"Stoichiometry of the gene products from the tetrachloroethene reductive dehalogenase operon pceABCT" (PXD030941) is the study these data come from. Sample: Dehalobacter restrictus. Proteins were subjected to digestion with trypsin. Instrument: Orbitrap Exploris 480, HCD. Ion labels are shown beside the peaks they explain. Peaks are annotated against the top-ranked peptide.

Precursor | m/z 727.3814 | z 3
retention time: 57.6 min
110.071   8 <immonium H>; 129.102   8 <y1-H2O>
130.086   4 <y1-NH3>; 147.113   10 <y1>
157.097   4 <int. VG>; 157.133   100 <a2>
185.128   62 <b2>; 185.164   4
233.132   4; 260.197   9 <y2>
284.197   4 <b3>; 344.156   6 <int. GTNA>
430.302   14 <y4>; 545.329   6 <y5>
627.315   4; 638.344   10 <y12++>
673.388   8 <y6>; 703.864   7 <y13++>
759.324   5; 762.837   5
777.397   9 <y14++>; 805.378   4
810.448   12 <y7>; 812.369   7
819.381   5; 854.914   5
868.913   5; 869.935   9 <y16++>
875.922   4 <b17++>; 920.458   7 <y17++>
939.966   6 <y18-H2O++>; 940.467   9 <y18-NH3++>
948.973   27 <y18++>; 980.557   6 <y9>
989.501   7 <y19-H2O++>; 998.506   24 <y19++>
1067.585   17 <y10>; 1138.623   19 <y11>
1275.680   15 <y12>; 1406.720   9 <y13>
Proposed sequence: AIVGTNAFMHASGIHQDGILK 99%
Mods: none | Chemical formula: C96H154N28O28S | Calculated mass: 2179.1208 Da | Error: +0.7 ppm | Intensity explained: 90% | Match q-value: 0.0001 | Taxon: Dehalobacter restrictus | Observed mass: 2179.122 Da | Order not fixed by the main ion series: A1-I2, N6-A7, G13-I14, G18-I19